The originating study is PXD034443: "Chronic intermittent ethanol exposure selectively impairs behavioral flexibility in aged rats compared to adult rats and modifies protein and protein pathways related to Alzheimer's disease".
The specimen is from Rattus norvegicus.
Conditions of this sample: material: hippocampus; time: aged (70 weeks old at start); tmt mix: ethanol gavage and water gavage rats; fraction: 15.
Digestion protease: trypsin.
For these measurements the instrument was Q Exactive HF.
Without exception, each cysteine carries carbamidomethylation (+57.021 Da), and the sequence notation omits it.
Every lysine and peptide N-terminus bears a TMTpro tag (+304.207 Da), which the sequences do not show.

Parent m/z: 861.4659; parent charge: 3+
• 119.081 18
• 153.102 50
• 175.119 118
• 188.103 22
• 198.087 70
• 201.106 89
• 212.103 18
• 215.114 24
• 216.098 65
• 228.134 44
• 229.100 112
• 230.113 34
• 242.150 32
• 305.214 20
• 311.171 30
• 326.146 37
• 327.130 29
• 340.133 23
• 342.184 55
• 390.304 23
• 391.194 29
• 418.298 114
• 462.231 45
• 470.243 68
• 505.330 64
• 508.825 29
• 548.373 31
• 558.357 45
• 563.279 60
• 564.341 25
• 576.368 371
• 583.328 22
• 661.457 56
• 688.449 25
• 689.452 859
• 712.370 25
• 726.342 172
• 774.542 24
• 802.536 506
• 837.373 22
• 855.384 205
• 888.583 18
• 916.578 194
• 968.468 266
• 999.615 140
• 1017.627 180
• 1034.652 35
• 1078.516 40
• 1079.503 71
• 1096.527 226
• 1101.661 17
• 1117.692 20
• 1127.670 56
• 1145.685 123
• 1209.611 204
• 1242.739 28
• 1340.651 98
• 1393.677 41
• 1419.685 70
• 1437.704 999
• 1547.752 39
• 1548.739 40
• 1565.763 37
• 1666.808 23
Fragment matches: y(1) +R at 175.119, y(3) +TD at 391.194, y(4) +A at 462.231, y(5) +T at 563.279, y(6) +Y at 726.342, y(7) +E at 855.384, y(8) +L at 968.468, y(9) +Q at 1096.527, y(10) +L at 1209.611, y(11) +M at 1340.651, y(12) +P at 1437.704, y(13) +Q at 1565.763, y(14) +T at 1666.808, b(1) +I at 418.298, b(2) +S at 505.330, b(3) +A at 576.368, b(4) +L at 689.452, b(5) +L at 802.536, b(6) +N at 916.578, b(7) +T at 1017.627, b(8) +Q at 1145.685, b(9) +P at 1242.739, y(7)-H2O at 837.373, y(9)-H2O at 1078.516, y(9)-NH3 at 1079.503, y(12)-H2O at 1419.685, y(13)-H2O at 1547.752, y(13)-NH3 at 1548.739, b(3)-H2O at 558.357, b(7)-H2O at 999.615, b(8)-H2O at 1127.670, a(1) at 390.304, a(3) at 548.373, a(4) at 661.457, a(5) at 774.542, a(6) at 888.583, a(8) at 1117.692, NT-CO internal at 188.103, NT-H2O internal at 198.087, PM-CO internal at 201.106, TQ-H2O internal at 212.103, NT internal at 216.098, LN internal at 228.134, PM internal at 229.100, TQ internal at 230.113, LQ internal at 242.150, PML internal at 342.184, QPML internal at 470.243, PMLQL internal at 583.328, PMLQLE internal at 712.370, whole tag at 305.214
Suggested sequence: ISALLNTQPMLQLEYTATDR (99%)
Chemical formula: C107[13C]7H189N27[15N]2O36S; Mass error: +0.5 ppm; Bond coverage: 18 of 19; Species: Rattus norvegicus; Peptide ends: one end was not made by the enzyme